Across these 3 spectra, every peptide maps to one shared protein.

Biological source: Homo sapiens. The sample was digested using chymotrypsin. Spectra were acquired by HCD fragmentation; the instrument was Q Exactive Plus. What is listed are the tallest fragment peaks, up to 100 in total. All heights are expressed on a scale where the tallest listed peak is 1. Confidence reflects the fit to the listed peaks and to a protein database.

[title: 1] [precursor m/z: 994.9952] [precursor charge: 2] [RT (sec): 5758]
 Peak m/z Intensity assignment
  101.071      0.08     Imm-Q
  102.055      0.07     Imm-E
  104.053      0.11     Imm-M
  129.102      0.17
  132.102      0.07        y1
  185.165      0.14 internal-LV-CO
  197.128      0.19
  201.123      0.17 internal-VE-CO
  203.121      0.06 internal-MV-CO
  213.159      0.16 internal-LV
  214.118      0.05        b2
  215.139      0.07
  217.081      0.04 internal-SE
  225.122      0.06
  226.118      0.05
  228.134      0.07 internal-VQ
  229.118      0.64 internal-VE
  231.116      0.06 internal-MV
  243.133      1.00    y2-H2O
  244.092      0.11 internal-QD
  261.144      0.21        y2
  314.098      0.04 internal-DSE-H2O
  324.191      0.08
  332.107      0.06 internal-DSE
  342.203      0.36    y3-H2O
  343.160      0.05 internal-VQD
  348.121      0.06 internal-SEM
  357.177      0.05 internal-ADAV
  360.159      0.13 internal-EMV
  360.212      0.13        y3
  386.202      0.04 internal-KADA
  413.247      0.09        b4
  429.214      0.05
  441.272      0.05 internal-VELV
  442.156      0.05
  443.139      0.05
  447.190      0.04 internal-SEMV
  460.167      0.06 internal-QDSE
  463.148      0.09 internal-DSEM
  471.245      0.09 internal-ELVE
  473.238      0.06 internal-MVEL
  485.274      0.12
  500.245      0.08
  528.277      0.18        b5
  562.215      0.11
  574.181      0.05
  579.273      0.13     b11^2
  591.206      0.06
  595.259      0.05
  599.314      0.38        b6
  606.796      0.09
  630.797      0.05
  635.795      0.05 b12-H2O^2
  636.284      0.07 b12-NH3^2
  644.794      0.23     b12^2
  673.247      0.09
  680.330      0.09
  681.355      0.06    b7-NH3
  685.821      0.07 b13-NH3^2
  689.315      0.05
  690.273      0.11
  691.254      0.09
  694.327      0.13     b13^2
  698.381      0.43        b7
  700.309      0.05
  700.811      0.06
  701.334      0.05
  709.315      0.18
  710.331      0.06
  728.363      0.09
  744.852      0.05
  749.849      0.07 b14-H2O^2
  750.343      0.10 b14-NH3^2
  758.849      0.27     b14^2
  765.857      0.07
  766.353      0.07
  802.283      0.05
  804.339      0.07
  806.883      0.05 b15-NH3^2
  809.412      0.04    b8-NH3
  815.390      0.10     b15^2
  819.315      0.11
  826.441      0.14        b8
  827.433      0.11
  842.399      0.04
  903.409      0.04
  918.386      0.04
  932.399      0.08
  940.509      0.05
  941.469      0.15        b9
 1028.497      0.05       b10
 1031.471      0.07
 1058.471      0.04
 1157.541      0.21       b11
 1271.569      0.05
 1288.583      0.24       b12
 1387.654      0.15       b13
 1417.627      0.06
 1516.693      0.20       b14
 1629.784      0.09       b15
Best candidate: VNKADAVQDSEMVELVEL
Conf.: almost certain

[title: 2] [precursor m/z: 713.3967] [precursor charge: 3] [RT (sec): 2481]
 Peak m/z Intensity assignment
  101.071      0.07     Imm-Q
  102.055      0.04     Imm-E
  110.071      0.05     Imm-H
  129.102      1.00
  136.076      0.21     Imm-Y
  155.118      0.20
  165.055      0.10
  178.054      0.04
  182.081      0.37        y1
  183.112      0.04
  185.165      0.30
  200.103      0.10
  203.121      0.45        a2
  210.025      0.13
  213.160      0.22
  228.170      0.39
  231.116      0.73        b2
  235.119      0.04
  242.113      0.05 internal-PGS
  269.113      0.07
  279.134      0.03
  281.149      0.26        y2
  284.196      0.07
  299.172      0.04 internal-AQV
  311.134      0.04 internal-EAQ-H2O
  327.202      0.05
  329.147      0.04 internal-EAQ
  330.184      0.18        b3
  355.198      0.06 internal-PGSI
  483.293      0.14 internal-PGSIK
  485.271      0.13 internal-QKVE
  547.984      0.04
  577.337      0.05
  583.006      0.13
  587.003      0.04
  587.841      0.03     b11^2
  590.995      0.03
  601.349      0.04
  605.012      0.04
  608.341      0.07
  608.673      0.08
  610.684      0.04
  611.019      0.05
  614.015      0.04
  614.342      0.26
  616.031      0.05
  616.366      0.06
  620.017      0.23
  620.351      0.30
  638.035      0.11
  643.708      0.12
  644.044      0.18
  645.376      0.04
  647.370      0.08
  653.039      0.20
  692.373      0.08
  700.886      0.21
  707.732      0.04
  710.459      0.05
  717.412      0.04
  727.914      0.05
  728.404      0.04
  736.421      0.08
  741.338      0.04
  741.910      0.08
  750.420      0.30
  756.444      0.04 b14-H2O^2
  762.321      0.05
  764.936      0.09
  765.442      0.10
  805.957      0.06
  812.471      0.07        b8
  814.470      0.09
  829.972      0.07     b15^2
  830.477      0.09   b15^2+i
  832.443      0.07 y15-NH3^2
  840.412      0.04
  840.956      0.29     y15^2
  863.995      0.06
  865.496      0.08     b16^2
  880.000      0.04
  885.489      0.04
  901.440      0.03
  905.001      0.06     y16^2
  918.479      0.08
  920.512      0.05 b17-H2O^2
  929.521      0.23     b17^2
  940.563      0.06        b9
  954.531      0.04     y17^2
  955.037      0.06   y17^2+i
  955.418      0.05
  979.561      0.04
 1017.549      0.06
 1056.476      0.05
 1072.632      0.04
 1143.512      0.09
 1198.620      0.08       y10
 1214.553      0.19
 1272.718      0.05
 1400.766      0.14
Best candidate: VMVKPGSIKPHQKVEAQVY
Conf.: almost certain

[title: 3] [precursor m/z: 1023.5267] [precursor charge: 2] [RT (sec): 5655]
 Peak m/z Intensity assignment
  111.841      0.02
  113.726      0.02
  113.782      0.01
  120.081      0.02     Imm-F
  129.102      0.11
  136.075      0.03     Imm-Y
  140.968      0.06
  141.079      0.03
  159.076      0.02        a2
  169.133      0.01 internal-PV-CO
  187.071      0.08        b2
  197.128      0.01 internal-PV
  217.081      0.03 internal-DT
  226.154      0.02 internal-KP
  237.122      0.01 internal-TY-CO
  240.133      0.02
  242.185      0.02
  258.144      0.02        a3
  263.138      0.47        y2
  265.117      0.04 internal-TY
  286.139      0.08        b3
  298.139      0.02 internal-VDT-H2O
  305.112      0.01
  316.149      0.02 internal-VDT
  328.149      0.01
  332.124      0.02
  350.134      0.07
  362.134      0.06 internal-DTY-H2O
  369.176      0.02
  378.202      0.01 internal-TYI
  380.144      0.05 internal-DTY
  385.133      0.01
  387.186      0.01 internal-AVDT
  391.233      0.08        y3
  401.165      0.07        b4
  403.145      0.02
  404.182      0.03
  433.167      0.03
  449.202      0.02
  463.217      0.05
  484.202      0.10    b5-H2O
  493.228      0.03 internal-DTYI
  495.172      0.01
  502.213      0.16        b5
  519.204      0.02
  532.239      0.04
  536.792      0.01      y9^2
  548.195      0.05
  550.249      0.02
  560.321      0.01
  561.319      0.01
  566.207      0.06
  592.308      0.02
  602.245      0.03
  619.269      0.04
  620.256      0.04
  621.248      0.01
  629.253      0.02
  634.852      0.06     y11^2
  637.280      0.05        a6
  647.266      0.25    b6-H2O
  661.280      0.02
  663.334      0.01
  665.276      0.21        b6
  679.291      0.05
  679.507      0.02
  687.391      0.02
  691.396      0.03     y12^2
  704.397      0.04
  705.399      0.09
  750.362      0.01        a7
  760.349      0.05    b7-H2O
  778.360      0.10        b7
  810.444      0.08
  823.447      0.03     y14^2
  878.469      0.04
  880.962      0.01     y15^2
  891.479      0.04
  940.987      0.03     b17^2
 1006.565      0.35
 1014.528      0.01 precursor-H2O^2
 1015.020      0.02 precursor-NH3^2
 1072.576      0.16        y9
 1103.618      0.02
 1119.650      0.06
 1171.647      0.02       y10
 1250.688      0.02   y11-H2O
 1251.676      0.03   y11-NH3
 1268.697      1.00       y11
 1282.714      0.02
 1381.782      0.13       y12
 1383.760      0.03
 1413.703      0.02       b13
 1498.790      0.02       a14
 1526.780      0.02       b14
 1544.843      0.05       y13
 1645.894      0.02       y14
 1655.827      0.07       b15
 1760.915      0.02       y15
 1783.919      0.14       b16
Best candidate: DAVDTYIPVPARDLEKPF
Conf.: almost certain

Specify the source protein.
Elongation factor Tu, mitochondrial (TUFM, P49411).

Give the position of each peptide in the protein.
VNKADAVQDSEMVELVEL (183-200), DAVDTYIPVPARDLEKPF (244-261), VMVKPGSIKPHQKVEAQVY (342-360).

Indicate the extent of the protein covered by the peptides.
Sequence coverage is 12% (55 of 455 residues).